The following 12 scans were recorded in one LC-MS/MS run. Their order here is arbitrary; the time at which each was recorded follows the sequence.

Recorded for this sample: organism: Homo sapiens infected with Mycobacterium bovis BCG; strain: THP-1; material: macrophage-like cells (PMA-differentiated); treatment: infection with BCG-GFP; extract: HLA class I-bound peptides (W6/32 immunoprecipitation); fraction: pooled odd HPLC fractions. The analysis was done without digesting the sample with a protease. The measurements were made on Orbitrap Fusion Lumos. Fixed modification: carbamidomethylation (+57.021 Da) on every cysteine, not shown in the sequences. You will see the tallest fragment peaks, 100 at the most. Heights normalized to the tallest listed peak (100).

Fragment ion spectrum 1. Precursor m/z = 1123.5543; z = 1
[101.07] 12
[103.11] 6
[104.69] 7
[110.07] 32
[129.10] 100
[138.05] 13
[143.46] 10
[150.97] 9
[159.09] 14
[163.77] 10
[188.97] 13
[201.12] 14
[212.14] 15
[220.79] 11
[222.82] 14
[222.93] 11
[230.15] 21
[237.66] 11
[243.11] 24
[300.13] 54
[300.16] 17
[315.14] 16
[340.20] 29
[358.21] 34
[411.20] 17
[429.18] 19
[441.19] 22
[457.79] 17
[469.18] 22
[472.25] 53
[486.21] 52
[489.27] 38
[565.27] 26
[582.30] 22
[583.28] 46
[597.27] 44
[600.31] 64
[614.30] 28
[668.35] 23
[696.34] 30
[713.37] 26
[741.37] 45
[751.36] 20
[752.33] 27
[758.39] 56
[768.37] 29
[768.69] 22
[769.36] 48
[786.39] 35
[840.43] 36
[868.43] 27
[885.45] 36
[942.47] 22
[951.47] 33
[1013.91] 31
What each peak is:
951.47: y8
358.21: b4
472.25: b5 +N
600.31: b6 +Q
786.39: b7 +W
885.45: b8 +V
942.47: b9 +G
582.30: b6-H2O
583.28: b6-NH3
768.37: b7-H2O
769.36: b7-NH3
868.43: b8-NH3
758.39: a7
300.13: internal GNQ
300.16: internal KGN
429.18: internal NQW
486.21: internal GNQW
101.07: Imm-Q
159.09: Imm-W
Peptide candidates:
1. ATKGNQWVGY | 99%
Eluted at 42.8 min

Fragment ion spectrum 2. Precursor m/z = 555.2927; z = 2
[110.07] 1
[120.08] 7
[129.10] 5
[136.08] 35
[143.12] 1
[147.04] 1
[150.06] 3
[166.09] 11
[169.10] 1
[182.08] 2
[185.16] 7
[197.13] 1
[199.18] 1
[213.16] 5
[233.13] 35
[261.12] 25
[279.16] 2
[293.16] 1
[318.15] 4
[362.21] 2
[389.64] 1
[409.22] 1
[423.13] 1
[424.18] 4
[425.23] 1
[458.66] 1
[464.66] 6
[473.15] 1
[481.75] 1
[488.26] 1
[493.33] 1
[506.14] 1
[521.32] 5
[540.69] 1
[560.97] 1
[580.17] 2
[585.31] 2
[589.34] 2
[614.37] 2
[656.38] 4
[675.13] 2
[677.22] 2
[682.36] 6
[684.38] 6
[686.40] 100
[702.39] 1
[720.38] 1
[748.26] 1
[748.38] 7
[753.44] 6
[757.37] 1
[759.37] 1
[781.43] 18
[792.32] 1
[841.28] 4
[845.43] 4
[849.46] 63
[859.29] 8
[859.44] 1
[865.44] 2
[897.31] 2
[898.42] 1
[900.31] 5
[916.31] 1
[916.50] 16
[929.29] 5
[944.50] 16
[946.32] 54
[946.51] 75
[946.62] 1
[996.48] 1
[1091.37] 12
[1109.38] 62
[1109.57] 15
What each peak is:
166.09: y1 +F
362.21: y3 +PV
589.34: y5 +RA
686.40: y6 +P
849.46: y7 +Y
425.23: y7^2
946.51: y8 +P
261.12: b2 +YP
424.18: b3 +Y
748.38: b6 +PRA
845.43: b7 +P
944.50: b8 +V
233.13: a2
720.38: a6
916.50: a8
1109.57: parent
169.10: internal AP
197.13: internal PV
488.26: internal YPRA
521.32: internal PRAPV
585.31: internal PYPRA
682.36: internal PYPRAP
120.08: Imm-F
136.08: Imm-Y
Peptide candidates:
1. YPYPRAPVF | 99%
Eluted at 62.1 min

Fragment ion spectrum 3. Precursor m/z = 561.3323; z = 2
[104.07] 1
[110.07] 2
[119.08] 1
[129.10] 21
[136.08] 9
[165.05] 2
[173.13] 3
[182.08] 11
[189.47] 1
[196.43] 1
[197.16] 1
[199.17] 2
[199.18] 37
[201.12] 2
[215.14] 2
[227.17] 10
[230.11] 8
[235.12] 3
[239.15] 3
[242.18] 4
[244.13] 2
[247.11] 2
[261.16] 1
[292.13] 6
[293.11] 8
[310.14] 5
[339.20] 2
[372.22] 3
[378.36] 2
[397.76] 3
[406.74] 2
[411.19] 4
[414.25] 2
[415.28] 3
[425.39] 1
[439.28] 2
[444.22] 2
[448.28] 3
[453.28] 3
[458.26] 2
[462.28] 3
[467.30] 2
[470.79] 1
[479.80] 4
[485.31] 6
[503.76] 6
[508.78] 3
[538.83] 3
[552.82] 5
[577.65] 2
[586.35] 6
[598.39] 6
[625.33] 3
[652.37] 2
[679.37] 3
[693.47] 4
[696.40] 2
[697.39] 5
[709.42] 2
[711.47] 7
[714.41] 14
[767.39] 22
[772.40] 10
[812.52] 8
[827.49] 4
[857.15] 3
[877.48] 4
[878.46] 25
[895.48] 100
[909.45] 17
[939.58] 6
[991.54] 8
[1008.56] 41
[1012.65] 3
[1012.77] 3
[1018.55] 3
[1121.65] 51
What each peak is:
182.08: y1 +Y
310.14: y2 +Q
411.19: y3 +T
652.37: y5 +KI
767.39: y6 +D
895.48: y7 +K
1008.56: y8 +L
227.17: b2 +LL
598.39: b5 +KDK
711.47: b6 +I
812.52: b7 +T
470.79: b8^2 +Q
292.13: y2-H2O
293.11: y2-NH3
877.48: y7-H2O
878.46: y7-NH3
991.54: y8-NH3
693.47: b6-H2O
397.76: b7-H2O^2
462.28: b8-NH3^2
199.18: a2
552.82: parent-NH3^2
1121.65: parent
215.14: internal IT
230.11: internal TQ
242.18: internal LK
244.13: internal KD
372.22: internal KDK
458.26: internal DKIT
485.31: internal LKDK
136.08: Imm-Y
Peptide candidates:
1. LLKDKITQY | 99%
Eluted at 39.3 min

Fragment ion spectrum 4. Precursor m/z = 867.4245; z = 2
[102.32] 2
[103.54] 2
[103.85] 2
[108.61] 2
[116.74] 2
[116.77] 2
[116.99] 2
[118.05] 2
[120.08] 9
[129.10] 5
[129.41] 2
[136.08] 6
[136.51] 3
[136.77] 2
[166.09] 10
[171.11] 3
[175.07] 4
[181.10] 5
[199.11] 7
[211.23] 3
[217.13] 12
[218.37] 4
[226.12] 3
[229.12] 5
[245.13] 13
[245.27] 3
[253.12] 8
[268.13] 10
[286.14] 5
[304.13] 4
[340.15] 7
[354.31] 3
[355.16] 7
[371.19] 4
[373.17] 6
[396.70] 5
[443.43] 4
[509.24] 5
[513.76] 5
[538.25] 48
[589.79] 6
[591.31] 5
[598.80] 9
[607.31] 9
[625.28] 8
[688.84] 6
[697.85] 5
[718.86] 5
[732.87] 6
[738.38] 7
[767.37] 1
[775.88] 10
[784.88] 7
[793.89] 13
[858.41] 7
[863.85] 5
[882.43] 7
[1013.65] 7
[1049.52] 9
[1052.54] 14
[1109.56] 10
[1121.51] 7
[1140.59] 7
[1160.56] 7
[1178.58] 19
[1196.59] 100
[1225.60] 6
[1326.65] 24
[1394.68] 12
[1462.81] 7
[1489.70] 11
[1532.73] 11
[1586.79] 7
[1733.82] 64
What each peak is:
166.09: y1 +F
253.12: y2 +S
340.15: y3 +S
538.25: y5 +PT
625.28: y6 +S
1225.60: y13
1326.65: y14 +T
1489.70: y15 +Y
1586.79: y16 +P
793.89: y16^2
245.13: b2 +FP
509.24: b4 +YT
738.38: b6 +TK
882.43: b8 +GS
1052.54: b10 +GL
1109.56: b11 +G
1196.59: b12 +S
598.80: b12^2
1394.68: b14 +PT
697.85: b14^2
784.88: b16^2 +SS
1178.58: b12-H2O
589.79: b12-H2O^2
688.84: b14-H2O^2
775.88: b16-H2O^2
217.13: a2
858.41: parent-H2O^2
171.11: internal GL
175.07: internal SS
181.10: internal PT-H2O
199.11: internal PT
268.13: internal SPT-H2O
286.14: internal SPT
373.17: internal SPTS
591.31: internal PYTTK
120.08: Imm-F
136.08: Imm-Y
Peptide candidates:
1. FPYTTKGSGLGSPTSSF | 99%
Eluted at 63.0 min

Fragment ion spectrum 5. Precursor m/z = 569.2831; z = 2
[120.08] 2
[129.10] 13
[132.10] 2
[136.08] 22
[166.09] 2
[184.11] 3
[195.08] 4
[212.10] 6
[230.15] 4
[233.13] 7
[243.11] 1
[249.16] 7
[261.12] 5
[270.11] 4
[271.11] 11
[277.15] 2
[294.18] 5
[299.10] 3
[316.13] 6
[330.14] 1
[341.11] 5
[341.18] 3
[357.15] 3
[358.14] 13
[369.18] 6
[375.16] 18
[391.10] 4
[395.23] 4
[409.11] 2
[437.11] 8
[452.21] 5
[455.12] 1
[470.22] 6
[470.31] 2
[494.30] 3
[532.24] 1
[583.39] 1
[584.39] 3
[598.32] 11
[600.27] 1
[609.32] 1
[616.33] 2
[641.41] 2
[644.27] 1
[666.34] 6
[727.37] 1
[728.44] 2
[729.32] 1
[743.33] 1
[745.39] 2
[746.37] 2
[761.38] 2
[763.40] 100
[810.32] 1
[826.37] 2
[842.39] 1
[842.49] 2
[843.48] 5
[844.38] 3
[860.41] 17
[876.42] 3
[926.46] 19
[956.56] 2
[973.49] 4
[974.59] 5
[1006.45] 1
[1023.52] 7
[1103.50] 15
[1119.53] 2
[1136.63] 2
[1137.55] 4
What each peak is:
166.09: y1 +F
294.18: y2 +K
395.23: y3 +T
494.30: y4 +V
609.32: y5 +D
666.34: y6 +G
763.40: y7 +P
926.46: y8 +Y
1023.52: y9 +P
212.10: b2 +NP
375.16: b3 +Y
644.27: b6 +PGD
743.33: b7 +V
844.38: b8 +T
277.15: y2-NH3
745.39: y7-H2O
746.37: y7-NH3
195.08: b2-NH3
357.15: b3-H2O
358.14: b3-NH3
826.37: b8-H2O
184.11: a2
1137.55: parent
230.15: internal TK
233.13: internal PY-CO
261.12: internal PY
270.11: internal PGD
369.18: internal PGDV
470.22: internal PGDVT
598.32: internal PGDVTK
120.08: Imm-F
136.08: Imm-Y
Peptide candidates:
1. NPYPGDVTKF | 99%
Eluted at 53.5 min

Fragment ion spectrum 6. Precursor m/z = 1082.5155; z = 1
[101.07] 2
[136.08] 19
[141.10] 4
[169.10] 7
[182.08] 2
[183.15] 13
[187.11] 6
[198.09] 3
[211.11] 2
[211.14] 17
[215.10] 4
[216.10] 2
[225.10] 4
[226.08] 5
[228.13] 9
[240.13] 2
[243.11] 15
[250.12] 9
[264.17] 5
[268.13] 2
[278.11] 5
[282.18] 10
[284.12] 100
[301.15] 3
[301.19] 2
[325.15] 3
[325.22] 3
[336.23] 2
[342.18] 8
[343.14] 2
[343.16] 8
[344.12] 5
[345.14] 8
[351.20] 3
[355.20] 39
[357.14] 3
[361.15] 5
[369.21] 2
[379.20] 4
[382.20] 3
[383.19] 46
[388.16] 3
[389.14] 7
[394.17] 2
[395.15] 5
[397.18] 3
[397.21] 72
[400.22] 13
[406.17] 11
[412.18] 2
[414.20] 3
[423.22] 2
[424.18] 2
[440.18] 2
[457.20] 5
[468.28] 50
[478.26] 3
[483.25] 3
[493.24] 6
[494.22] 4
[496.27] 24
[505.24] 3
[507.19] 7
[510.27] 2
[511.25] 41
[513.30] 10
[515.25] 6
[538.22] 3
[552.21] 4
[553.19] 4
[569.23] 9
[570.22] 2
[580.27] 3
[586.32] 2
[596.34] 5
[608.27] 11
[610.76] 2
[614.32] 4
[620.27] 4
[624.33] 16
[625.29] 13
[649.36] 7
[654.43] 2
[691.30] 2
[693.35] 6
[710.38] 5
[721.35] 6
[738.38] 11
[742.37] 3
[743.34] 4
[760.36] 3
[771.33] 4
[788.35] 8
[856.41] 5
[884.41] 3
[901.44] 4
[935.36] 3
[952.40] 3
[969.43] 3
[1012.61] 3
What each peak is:
182.08: y1 +Y
345.14: y2 +Y
969.43: y8
211.14: b2 +LP
282.18: b3 +A
397.21: b4 +D
496.27: b5 +V
624.33: b6 +Q
738.38: b7 +N
901.44: b8 +Y
569.23: y4-H2O
570.22: y4-NH3
952.40: y8-NH3
379.20: b4-H2O
478.26: b5-H2O
721.35: b7-NH3
884.41: b8-NH3
183.15: a2
369.21: a4
468.28: a5
596.34: a6
710.38: a7
284.12: internal PAD
342.18: internal VQN
343.16: internal DVQ
383.19: internal PADV
406.17: internal QNY
414.20: internal ADVQ
457.20: internal DVQN
505.24: internal VQNY
511.25: internal PADVQ
625.29: internal PADVQN
101.07: Imm-Q
136.08: Imm-Y
Peptide candidates:
1. LPADVQNYY | 99%
Eluted at 65.9 min

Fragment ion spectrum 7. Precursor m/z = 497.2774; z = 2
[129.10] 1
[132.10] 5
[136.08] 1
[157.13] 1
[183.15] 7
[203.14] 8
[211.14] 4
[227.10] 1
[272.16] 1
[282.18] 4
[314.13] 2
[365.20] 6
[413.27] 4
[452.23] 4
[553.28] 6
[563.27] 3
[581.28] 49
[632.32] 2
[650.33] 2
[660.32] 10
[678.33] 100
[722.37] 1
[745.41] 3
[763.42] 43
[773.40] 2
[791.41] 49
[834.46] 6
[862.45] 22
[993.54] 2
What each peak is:
132.10: y1 +L
203.14: y2 +A
413.27: y4 +PL
365.20: b3 +RAH
452.23: b4 +S
581.28: b5 +E
678.33: b6 +P
791.41: b7 +L
862.45: b8 +A
563.27: b5-H2O
660.32: b6-H2O
773.40: b7-H2O
553.28: a5
650.33: a6
763.42: a7
834.46: a8
183.15: internal PL-CO
211.14: internal PL
227.10: internal EP
282.18: internal PLA
314.13: internal SEP
Peptide candidates:
1. RAHSEPLAL | 99%
Eluted at 35.0 min

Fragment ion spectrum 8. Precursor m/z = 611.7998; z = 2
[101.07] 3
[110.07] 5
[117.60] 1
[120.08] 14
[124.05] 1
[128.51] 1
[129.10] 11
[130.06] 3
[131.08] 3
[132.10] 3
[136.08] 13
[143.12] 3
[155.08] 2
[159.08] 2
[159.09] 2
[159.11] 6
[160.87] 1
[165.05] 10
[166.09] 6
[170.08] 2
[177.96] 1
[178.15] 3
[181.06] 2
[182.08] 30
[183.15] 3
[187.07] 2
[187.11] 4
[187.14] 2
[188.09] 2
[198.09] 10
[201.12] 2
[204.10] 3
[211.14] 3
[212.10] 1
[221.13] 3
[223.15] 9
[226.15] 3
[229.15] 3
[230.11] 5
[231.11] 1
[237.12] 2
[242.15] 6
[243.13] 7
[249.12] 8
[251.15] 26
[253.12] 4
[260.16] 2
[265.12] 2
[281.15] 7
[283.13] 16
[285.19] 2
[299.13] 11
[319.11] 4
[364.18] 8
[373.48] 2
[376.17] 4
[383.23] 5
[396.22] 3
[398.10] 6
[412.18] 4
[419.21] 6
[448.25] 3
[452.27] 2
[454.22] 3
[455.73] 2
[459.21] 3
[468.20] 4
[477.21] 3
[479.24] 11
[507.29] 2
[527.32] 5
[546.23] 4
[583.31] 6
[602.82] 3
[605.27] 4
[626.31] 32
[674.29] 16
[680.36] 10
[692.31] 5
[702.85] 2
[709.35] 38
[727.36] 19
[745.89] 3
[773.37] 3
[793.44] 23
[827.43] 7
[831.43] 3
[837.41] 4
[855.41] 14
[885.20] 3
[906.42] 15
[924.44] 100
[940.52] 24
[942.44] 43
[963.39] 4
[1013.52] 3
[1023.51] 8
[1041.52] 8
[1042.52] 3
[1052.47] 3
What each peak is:
182.08: y1 +Y
281.15: y2 +V
251.15: b2 +HI
479.24: b4 +PM
626.31: b5 +F
727.36: b6 +T
364.18: b6^2
855.41: b7 +Q
942.44: b8 +S
709.35: b6-H2O
837.41: b7-H2O
419.21: b7-H2O^2
924.44: b8-H2O
1023.51: b9-H2O
223.15: a2
159.11: internal SV-CO
183.15: internal IP-CO
187.11: internal SV
211.14: internal IP
212.10: internal TQ-H2O
221.13: internal FT-CO
230.11: internal TQ
231.11: internal FT-H2O
249.12: internal FT
376.17: internal PMF
477.21: internal PMFT
605.27: internal PMFTQ
692.31: internal PMFTQS
101.07: Imm-Q
110.07: Imm-H
120.08: Imm-F
136.08: Imm-Y
Peptide candidates:
1. HIPMFTQSVY | 99%
Eluted at 65.0 min

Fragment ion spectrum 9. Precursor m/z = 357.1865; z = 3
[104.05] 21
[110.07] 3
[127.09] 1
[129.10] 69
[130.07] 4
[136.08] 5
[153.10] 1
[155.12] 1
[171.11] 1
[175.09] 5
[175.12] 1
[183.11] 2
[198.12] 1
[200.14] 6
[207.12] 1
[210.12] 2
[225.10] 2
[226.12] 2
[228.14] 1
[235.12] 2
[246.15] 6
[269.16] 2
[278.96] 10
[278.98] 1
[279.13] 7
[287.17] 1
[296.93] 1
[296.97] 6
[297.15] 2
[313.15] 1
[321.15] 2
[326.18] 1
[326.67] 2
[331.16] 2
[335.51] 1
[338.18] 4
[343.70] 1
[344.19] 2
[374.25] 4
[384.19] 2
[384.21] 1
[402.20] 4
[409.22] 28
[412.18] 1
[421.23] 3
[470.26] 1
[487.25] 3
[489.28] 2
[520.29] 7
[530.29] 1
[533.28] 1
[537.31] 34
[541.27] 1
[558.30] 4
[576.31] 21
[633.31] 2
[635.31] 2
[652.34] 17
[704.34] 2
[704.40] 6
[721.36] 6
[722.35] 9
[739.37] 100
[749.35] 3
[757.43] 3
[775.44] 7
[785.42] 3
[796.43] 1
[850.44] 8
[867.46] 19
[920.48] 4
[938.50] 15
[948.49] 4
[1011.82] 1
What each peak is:
338.18: y2 +RY
409.22: y3 +A
537.31: y4 +K
269.16: y4^2
652.34: y5 +D
326.67: y5^2
739.37: y6 +S
867.46: y7 +K
938.50: y8 +A
321.15: y2-NH3
520.29: y4-NH3
635.31: y5-NH3
721.36: y6-H2O
722.35: y6-NH3
850.44: y7-NH3
175.09: a2
200.14: internal AK
228.14: internal AR
287.17: internal AKS
313.15: internal KSD-H2O
331.16: internal KSD
402.20: internal AKSD
104.05: Imm-M
136.08: Imm-Y
Peptide candidates:
1. MAKSDKARY | 99%
Eluted at 21.4 min

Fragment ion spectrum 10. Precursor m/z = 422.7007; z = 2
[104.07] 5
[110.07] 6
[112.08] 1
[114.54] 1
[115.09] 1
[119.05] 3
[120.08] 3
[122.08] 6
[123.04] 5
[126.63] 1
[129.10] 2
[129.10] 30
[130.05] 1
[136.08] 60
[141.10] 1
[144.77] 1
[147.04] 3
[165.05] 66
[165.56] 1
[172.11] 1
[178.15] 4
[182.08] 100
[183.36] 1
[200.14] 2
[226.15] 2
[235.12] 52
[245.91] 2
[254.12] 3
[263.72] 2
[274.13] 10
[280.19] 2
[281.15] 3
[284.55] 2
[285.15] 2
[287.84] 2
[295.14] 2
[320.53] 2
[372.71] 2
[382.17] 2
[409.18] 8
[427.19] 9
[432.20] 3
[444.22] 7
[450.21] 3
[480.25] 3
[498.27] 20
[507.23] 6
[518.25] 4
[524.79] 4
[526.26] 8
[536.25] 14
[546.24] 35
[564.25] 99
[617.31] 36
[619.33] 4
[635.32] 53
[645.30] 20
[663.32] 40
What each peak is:
182.08: y1 +Y
281.15: y2 +V
235.12: b2 +HP
450.21: b5 +GSA
507.23: b6 +G
254.12: b6^2
564.25: b7 +G
663.32: b8 +V
274.13: b3-H2O
432.20: b5-H2O
546.24: b7-H2O
645.30: b8-H2O
536.25: a7
635.32: a8
285.15: internal AGGV
427.19: internal PGSAGG
110.07: Imm-H
136.08: Imm-Y
Peptide candidates:
1. HPGSAGGVY | 99%
Eluted at 28.9 min

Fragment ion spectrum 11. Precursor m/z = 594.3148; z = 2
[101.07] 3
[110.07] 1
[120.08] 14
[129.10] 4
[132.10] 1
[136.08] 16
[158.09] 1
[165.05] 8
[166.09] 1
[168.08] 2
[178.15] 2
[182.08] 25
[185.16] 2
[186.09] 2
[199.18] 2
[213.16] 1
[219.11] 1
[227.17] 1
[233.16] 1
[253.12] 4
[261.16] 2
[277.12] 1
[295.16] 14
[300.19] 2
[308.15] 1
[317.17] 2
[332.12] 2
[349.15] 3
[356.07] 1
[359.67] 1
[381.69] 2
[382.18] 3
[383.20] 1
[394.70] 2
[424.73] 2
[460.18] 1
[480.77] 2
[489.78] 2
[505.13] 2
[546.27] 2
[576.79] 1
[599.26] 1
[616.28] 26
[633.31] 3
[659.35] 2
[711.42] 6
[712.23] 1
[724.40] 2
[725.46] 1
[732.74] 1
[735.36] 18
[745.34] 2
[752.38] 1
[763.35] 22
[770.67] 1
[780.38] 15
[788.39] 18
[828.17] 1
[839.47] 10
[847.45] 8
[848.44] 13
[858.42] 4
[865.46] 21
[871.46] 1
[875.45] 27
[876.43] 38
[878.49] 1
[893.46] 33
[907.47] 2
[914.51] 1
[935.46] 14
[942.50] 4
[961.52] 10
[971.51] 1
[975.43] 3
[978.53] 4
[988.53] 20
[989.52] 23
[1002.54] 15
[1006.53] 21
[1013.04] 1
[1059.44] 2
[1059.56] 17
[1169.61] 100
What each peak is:
182.08: y1 +Y
295.16: y2 +L
711.42: y5 +RFL
839.47: y6 +Q
1002.54: y7 +Y
1059.56: y8 +G
186.09: b2 +QG
349.15: b3 +Y
633.31: b5 +QR
780.38: b6 +F
893.46: b7 +L
168.08: b2-H2O
332.12: b3-NH3
460.18: b4-NH3
616.28: b5-NH3
308.15: b5-H2O^2
763.35: b6-NH3
381.69: b6-H2O^2
382.18: b6-NH3^2
875.45: b7-H2O
876.43: b7-NH3
988.53: b8-H2O
989.52: b8-NH3
101.07: a1
158.09: a2
752.38: a6
865.46: a7
199.18: internal LL-CO
227.17: internal LL
233.16: internal FL-CO
261.16: internal FL
120.08: Imm-F
136.08: Imm-Y
Peptide candidates:
1. QGYQRFLLY | 99%
Eluted at 66.9 min

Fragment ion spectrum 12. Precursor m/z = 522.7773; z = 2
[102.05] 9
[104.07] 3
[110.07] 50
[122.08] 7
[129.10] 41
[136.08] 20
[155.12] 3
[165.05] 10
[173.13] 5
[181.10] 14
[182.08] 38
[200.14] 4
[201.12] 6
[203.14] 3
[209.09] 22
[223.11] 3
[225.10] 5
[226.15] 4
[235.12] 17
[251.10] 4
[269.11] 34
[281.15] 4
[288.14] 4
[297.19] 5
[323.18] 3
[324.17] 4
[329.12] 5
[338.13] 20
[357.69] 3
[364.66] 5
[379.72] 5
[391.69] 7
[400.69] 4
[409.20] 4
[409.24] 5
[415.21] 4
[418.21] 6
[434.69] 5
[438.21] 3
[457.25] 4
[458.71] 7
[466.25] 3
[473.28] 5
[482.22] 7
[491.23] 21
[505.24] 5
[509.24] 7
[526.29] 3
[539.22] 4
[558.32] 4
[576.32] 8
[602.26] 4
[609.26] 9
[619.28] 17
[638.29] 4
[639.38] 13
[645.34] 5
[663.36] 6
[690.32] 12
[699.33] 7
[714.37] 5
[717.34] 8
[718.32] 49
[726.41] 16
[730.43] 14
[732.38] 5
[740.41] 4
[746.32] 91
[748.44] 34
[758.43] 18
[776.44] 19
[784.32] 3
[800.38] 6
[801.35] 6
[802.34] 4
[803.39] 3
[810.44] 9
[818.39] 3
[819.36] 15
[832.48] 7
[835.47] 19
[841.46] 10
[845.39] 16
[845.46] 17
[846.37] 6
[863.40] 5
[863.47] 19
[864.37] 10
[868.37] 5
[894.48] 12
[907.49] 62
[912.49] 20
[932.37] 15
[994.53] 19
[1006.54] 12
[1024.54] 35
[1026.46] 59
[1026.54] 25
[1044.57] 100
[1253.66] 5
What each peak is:
182.08: y1 +Y
269.11: y2 +S
810.44: y8
907.49: y9 +P
235.12: b2 +HP
576.32: b6
663.36: b7 +S
776.44: b8 +L
863.47: b9 +S
251.10: y2-H2O
288.14: b3-H2O
645.34: b7-H2O
323.18: b7-H2O^2
758.43: b8-H2O
379.72: b8-H2O^2
845.46: b9-H2O
748.44: a8
835.47: a9
297.19: internal PAK
526.29: internal PAKAAS
110.07: Imm-H
136.08: Imm-Y
Peptide candidates:
1. HPAKAASLSY | 99%
Eluted at 29.7 min